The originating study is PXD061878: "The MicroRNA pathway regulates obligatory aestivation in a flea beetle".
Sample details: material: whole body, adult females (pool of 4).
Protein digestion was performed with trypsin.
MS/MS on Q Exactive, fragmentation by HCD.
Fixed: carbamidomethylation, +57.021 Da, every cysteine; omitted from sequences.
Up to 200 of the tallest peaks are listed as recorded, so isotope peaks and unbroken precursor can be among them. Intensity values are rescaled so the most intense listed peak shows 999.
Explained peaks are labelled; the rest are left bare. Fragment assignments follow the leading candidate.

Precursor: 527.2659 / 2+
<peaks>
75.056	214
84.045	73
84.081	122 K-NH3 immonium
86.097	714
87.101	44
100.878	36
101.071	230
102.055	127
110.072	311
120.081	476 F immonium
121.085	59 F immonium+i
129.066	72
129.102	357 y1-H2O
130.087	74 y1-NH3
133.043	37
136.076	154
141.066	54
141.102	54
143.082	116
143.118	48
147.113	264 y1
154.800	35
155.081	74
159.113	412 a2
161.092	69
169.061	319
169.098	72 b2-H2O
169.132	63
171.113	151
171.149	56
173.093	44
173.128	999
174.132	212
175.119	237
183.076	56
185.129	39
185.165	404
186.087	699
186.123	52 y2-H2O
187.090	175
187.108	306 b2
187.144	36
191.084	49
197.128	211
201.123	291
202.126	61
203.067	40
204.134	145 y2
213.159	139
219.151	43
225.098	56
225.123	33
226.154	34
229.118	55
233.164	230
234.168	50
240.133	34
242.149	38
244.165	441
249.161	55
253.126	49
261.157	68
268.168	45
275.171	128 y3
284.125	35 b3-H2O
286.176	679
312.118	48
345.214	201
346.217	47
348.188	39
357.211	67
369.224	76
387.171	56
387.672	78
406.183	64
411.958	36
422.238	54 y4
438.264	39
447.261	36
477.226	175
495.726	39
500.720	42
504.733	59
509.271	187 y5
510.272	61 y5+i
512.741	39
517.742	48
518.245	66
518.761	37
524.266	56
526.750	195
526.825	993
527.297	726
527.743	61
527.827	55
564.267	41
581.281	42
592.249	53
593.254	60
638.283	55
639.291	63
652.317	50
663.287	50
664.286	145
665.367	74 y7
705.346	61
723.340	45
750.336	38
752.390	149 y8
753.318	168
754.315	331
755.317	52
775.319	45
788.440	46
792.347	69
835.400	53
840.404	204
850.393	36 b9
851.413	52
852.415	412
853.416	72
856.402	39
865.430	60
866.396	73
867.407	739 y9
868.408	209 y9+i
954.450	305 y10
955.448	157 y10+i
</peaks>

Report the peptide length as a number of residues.
11 residues long.

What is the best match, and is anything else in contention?
VSDSGVSFAGK
How sure: 99%
Could also be: none close